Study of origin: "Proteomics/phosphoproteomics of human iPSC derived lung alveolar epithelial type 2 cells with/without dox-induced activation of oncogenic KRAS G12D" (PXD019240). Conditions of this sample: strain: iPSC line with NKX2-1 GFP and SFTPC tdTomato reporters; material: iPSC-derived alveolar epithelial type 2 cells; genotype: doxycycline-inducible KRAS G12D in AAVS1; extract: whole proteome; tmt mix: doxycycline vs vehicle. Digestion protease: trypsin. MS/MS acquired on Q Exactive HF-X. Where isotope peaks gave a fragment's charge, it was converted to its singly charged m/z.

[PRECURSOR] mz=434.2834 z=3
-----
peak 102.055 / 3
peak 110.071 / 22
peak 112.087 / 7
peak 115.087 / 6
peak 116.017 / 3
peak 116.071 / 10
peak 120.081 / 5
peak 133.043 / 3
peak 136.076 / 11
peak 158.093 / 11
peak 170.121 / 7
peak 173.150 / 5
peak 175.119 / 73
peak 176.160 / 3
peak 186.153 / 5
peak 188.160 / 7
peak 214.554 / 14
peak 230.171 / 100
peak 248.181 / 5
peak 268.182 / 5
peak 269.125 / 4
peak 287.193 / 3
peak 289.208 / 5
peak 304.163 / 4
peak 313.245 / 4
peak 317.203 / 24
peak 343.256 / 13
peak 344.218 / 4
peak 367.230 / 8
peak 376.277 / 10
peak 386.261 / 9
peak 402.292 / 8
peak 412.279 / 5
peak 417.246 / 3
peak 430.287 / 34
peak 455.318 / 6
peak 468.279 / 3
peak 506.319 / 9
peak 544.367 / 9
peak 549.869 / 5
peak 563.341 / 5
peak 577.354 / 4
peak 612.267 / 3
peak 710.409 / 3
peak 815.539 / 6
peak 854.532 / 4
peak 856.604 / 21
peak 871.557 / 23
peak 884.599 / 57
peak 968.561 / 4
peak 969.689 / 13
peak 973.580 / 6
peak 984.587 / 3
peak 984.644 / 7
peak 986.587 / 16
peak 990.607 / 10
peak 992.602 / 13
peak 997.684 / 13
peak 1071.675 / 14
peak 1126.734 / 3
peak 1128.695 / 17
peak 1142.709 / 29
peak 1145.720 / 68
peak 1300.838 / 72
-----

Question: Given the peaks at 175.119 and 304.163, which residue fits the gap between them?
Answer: Here the gap is 129.044, a match for glutamate (E) with its residue mass of 129.043.

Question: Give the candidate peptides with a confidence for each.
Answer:
  (+229.16)-SLPK(+229.16)IER | 95%

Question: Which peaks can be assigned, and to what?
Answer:
230.171	tag ion
175.119	y1
1300.838	precursor
884.599	b4
430.287	b2
317.203	b1
871.557	y5
856.604	a4
969.689	a5
997.684	b5
158.093	y1-NH3
402.292	a2
112.087	R-NH3 immonium
984.644	y6
412.279	b2-H2O
289.208	a1
854.532	y5-NH3
304.163	y2
102.055	E immonium
417.246	y3
1126.734	b6

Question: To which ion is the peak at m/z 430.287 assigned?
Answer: Peak at m/z 430.287, assigned b2: the first 2 residues (SL), charge 1+.

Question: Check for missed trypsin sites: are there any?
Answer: 1 missed, following K4.